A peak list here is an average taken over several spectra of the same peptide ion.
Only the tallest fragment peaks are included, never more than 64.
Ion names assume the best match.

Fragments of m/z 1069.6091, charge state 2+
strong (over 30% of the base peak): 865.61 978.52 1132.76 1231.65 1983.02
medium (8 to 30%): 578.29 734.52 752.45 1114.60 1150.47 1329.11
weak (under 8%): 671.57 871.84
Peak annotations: 578.29 is b3, 671.57 is y4-H2O, 734.52 is b5-H2O, 752.45 is b5, 865.61 is b6, 978.52 is b7, 1132.76 is b9-H2O, 1150.47 is b9, 1231.65 is b10-H2O
Top hit: (tmt)-SNFSSLLATVEAELAK(tmt)
P(correct): 90%
Calculated mass: 2137.2036 Da
Residues the ladder does not order: S1-F3, A8-T9, V10-K16

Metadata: The biological source of the sample is Zea mays. The data were collected using CID fragmentation. MS2 resolution: low (0.5 m/z tolerance).